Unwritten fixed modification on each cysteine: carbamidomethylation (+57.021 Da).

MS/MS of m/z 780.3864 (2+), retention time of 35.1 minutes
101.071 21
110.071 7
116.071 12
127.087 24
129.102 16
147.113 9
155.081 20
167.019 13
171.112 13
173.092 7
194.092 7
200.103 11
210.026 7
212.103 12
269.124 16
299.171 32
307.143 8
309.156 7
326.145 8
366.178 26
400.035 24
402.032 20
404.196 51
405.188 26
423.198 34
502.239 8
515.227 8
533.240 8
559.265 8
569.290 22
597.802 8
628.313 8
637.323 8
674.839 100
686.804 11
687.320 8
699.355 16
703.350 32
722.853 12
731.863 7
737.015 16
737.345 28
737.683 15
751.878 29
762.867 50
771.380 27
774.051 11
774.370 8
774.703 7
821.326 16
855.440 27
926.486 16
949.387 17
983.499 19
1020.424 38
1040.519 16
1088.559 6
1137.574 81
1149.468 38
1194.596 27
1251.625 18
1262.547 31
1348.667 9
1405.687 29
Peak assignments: 674.839 [y18^2]; 1137.574 [y15]; 423.198 [b6]; 703.350 [y19^2]; 299.171 [internal AGVA]; 751.878 [y20^2]; 1405.687 [y19]; 771.380 [prec-H2O^2]; 1194.596 [y16]; 855.440 [y11]; 405.188 [b6-H2O]; 366.178 [b5]; 127.087 [a2]; 569.290 [y15^2]; 155.081 [b2]; 983.499 [y13]; 1251.625 [y17]; 1040.519 [y14]; 699.355 [y9]; 926.486 [y12]; 269.124 [y4-H2O]; 171.112 [internal VA]; 116.071 [y1]; 212.103 [b3]; 722.853 [b20^2]; 1348.667 [y18]; 597.802 [y16^2]; 559.265 [b8-H2O]; 502.239 [b7-H2O]; 628.313 [y8]; 637.323 [b17^2]; 687.320 [b10-H2O]; 309.156 [b4]; 173.092 [y2]; 194.092 [b3-H2O]; 1088.559 [b14]
Call: GPGPGGPGGAGVARGGAGGGP
Estimated confidence: 99%
Could also be: none in contention
Chemical formula: C64H102N24O22
Calculated mass: 1558.7601 Da
Precursor error: -1.2 ppm
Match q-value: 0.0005
From protein: Neurogranin (NRGN, Q92686)
Observed mass: 1558.758 Da
Termini: one end was not made by the enzyme
Residues whose order the peaks leave open: G11-V12, G15-A17

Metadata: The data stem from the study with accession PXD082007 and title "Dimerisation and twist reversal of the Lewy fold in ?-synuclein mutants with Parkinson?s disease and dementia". Origin (species): Homo sapiens. For digestion, trypsin was used. Which fragmentation method? HCD.